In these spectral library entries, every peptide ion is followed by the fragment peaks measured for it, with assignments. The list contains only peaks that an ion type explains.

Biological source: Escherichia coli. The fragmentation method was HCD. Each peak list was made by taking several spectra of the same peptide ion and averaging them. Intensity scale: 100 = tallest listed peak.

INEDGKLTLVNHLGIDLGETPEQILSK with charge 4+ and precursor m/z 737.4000
228.134 : 20 [b2]
234.145 : 15 [y2]
347.229 : 12 [y3]
355.161 : 20 [internal-PEQ]
407.737 : 59 [y7(2+)]
468.245 : 14 [internal-PEQI]
588.371 : 10 [y5]
668.355 : 11 [internal-PEQILS]
717.411 : 15 [y6]
814.468 : 100 [y7]
858.455 : 11 [b16-NH3(2+)]
866.966 : 46 [b16(2+)]
871.451 : 9 [b8]
898.480 : 19 [y8-NH3]
915.505 : 17 [y8]
952.016 : 18 [b18(2+)]
1016.545 : 24 [b19(2+)]
Assignment confidence: 0.99

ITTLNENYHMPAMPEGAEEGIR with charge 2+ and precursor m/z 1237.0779
175.119 : 7 [y1]
187.071 : 3 [internal-EG]
269.107 : 3 [internal-HM]
298.178 : 6 [b3-H2O]
300.155 : 5 [internal-EGI]
345.224 : 11 [y3]
474.270 : 9 [y4]
731.374 : 13 [y7]
860.415 : 3 [y8]
949.458 : 5 [b8]
957.466 : 36 [y9]
1058.526 : 10 [a9]
1059.515 : 5 [a9 13C]
1068.508 : 3 [b9-H2O]
1069.494 : 6 [b9-NH3]
1070.483 : 4 [b9-NH3 13C]
1086.522 : 24 [b9]
1088.506 : 8 [y10]
1159.542 : 4 [y11]
1189.554 : 6 [a10]
1190.573 : 3 [a10 13C]
1200.545 : 6 [b10-NH3]
1217.562 : 27 [b10]
1228.072 : 4 [precursor-H2O(2+)]
1228.562 : 7 [precursor-NH3(2+)]
1256.596 : 100 [y12]
1387.634 : 27 [y13]
1516.679 : 5 [b13]
1524.701 : 18 [y14]
1801.807 : 3 [y16]
1802.822 : 4 [y16 13C]
Assignment confidence: 0.99

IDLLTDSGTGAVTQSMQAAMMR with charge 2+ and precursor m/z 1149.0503
175.119 : 23 [y1]
199.181 : 7 [internal-LL-CO]
201.124 : 7 [a2]
215.139 : 9 [internal-LT]
227.176 : 8 [internal-LL]
229.118 : 33 [b2]
306.159 : 19 [y2]
310.211 : 4 [internal-LLT-H2O]
312.156 : 5 [internal-LTD-H2O]
314.207 : 7 [a3]
328.224 : 5 [internal-LLT]
330.166 : 7 [internal-LTD]
342.203 : 87 [b3]
427.292 : 10 [a4]
437.199 : 28 [y3]
455.287 : 11 [b4]
508.238 : 27 [y4]
538.324 : 9 [b5-H2O]
556.336 : 9 [b5]
579.275 : 28 [y5]
627.296 : 5 [y11(2+)]
690.303 : 4 [y6-NH3]
707.333 : 21 [y6]
758.388 : 7 [b7]
815.413 : 4 [b8]
838.373 : 17 [y7]
898.449 : 8 [b9-H2O]
925.404 : 45 [y8]
955.469 : 7 [b10-H2O]
1026.502 : 11 [b11-H2O]
1036.446 : 4 [y9-NH3]
1044.518 : 8 [b11]
1053.464 : 32 [y9]
1143.586 : 7 [b12]
1154.513 : 100 [y10]
1253.582 : 52 [y11]
1324.620 : 25 [y12]
1381.640 : 59 [y13]
1482.690 : 25 [y14]
1539.709 : 39 [y15]
1608.736 : 4 [y16-H2O]
1626.740 : 34 [y16]
1741.771 : 28 [y17]
1842.816 : 33 [y18]
Assignment confidence: 0.99

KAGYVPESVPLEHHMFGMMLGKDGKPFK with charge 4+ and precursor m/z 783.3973
221.094 : 14 [internal-GY]
227.104 : 26 [internal-PE]
244.131 : 13 [internal-KD]
292.131 : 33 [internal-AGY]
296.126 : 18 [internal-PES-H2O]
314.137 : 26 [internal-PES]
391.241 : 53 [y3]
392.238 : 17 [a4]
420.227 : 17 [b4]
438.753 : 14 [y8(2+)]
491.302 : 38 [a5]
519.297 : 82 [b5]
576.355 : 32 [y5]
620.977 : 13 [y16(3+)]
627.314 : 16 [b17(3+)]
691.384 : 31 [y6]
728.375 : 19 [y13(2+)]
734.040 : 36 [y19(3+)]
778.900 : 14 [precursor-H2O(4+)]
779.150 : 27 [precursor-NH3(4+)]
779.391 : 37 [precursor-NH3(4+) 13C]
793.902 : 17 [y14(2+)]
814.414 : 22 [b8-H2O]
832.425 : 38 [b8]
862.432 : 27 [y15(2+)]
876.501 : 56 [y8]
913.479 : 12 [b9-H2O]
914.464 : 15 [b9-NH3]
930.962 : 19 [y16(2+)]
931.488 : 62 [b9]
940.469 : 17 [b17(2+)]
989.584 : 23 [y9]
995.489 : 14 [y17(2+)]
1005.990 : 25 [b18(2+)]
1071.510 : 19 [b19(2+)]
1091.545 : 15 [y19-H2O(2+)]
1100.559 : 100 [y19(2+)]
1120.620 : 14 [y10]
1193.606 : 18 [y21(2+)]
1270.672 : 16 [b12]
1455.755 : 12 [y13]
Assignment confidence: 0.99